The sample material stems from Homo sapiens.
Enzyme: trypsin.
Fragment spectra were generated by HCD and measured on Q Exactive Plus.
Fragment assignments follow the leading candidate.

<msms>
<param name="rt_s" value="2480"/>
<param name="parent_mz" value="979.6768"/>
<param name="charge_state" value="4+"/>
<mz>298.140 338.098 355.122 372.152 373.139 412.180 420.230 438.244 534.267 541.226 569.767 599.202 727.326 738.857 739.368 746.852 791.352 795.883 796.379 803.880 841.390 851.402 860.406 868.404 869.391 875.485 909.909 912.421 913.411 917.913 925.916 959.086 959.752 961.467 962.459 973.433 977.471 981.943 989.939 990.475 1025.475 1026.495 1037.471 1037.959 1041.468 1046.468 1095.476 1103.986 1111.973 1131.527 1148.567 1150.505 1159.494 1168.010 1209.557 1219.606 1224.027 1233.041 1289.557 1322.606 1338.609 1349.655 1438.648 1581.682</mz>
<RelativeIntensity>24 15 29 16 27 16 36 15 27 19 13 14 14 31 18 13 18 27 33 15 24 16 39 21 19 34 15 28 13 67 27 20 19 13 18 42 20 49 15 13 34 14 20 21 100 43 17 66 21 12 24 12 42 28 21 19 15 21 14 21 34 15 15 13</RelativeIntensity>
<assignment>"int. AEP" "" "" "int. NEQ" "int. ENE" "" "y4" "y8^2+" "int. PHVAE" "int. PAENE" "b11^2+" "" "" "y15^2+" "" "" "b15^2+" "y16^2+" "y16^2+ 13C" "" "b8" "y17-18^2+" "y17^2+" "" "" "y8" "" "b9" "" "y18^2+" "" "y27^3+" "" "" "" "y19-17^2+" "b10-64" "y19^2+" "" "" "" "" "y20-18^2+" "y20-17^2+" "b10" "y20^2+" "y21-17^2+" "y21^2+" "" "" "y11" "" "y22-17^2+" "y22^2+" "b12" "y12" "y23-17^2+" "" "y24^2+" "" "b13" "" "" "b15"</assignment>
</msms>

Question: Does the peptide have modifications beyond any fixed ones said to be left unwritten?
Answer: Yep: oxidation on M3.

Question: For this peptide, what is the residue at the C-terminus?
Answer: Lysine, i.e. K.

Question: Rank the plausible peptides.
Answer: TAM(+15.99)STPHVAEPAENEQDEQDENGAEASADLRADAMAK (98%)

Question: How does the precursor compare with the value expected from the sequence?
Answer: That is an error of -0.7 ppm, since the calculated m/z is 979.6774.

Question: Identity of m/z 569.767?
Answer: m/z 569.767 is labelled b11^2+, which refers to the first 11 residues (TAMSTPHVAEP), charge 2+.

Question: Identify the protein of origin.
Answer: Moesin (MSN, P26038), residues 465 to 501.

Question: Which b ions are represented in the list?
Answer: b8, b9, b10, b11, b12, b13 and b15.